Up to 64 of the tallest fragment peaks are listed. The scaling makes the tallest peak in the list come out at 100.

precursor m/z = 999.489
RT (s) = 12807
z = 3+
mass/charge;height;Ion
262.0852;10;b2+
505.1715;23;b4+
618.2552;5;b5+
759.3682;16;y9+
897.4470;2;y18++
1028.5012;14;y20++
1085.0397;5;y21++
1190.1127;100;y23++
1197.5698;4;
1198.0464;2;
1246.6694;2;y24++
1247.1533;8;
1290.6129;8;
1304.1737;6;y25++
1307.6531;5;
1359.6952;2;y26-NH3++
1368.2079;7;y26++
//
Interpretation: TC(cam)QDLPIIFDVTHALQNRDPSGAASGGR
Confidence: 90%
Elemental formula: C126H202N40O43S
Monoisotopic mass: 2995.4570 Da
Share of listed intensity explained: 88%
Bonds covered: 8 of 27
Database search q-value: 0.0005
Source protein: 2-dehydro-3-deoxyphosphooctonate aldolase 2 (kdsA2, Q88LX0)
Location: 187-214
Species: Pseudomonas putida
Measured neutral mass: 2995.445 Da
Stretches of unproven order: T1-C2, P6-I7, F9-D10, V11-D19, P20-R28

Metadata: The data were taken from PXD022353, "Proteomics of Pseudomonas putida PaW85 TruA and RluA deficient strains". Origin (species): Pseudomonas putida KT2440. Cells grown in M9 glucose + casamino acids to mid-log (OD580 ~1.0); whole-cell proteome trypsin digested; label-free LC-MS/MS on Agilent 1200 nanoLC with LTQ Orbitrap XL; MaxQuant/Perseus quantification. Recorded for this sample: strain: PaW85 (KT2440 isogenic); material: whole cells; genotype: truA deletion; medium: M9 glucose + casamino acids; time: mid-log phase. Enzymatic digestion was performed using trypsin. These spectra were measured on LTQ Orbitrap XL.